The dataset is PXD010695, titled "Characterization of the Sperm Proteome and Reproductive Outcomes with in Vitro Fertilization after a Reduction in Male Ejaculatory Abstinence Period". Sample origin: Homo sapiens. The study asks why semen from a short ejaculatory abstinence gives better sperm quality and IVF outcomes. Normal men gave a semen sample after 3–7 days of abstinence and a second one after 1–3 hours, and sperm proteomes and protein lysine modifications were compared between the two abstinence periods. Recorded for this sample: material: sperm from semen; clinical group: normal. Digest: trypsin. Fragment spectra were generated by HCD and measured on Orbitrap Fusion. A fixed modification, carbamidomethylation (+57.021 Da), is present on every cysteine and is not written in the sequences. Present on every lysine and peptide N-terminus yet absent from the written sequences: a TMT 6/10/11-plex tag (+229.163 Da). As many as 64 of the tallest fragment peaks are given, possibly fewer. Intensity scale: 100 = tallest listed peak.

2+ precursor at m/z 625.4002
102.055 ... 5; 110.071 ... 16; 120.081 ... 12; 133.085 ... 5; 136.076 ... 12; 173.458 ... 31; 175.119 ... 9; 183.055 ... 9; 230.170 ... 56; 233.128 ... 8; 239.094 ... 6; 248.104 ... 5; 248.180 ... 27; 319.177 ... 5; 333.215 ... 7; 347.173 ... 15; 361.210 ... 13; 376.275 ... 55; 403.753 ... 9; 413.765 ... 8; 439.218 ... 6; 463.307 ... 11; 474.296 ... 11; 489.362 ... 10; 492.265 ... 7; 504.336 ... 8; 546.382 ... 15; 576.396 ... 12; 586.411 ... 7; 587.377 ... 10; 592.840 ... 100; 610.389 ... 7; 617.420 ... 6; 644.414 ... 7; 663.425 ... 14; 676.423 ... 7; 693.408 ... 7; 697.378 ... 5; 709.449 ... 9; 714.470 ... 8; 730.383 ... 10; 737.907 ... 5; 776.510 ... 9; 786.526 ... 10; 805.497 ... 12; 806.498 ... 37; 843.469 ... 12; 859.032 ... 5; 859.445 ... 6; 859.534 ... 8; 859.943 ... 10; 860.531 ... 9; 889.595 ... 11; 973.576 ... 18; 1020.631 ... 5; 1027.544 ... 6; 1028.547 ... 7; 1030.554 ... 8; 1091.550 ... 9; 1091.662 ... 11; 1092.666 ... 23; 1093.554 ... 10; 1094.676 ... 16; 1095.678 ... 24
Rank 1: MLISSIK (confidence 99%)
Molecular formula: C51[13C]8H106N10[15N]2O14S | Theoretical neutral mass: 1248.7881 Da | Error: -1.8 ppm | Bonds covered: 6 of 6 | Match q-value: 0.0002 | Source protein: Inositol monophosphatase 1 (IMPA1, P29218) | Organism: Homo sapiens
Annotation: 230.170 is tag ion; 333.215 is a(1); 361.210 is b(1); 376.275 is y(1); 474.296 is b(2); 489.362 is y(2); 576.396 is y(3); 587.377 is b(3); 663.425 is y(4); 776.510 is y(5); 889.595 is y(6)